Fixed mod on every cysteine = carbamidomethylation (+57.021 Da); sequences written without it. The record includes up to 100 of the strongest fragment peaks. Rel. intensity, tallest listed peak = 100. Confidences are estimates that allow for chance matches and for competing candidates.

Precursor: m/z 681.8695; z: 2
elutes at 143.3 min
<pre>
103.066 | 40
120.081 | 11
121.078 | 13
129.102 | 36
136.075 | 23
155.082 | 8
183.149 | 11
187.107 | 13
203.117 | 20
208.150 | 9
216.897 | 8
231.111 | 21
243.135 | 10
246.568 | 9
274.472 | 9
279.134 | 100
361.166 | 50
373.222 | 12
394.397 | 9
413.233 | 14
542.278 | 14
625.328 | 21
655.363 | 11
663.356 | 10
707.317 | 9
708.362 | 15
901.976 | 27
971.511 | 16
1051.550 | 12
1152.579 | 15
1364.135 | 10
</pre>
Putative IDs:
1) IPTTLEGPFKPY (confidence 0.99)
Modifications: none
Calculated mass: 1361.7231 Da
Backbone bonds with an ion: 6 of 11
Neutral mass: 1361.724 Da
Order taken from the database: L5-E6, G7-K10, P11-Y12
Matched peaks: y2 279.13, imm(Y) 136.08, y11^2 625.33, y10 1152.58, y6 708.36, b4 413.23, internal PTTLE 542.28, y9 1051.55, internal PFK 373.22, a2 183.15, imm(F) 120.08, b6 655.36

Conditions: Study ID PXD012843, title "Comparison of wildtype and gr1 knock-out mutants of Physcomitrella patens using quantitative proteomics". The origin of the sample is Physcomitrium patens. Sample conditions: material: protonema; treatment: low light; mixed genotypes: wild type background (plastid roGFP2 sensor line) and gr1 knockout. Protease for the digest: trypsin. The spectra come from Q Exactive, and fragmentation was by HCD.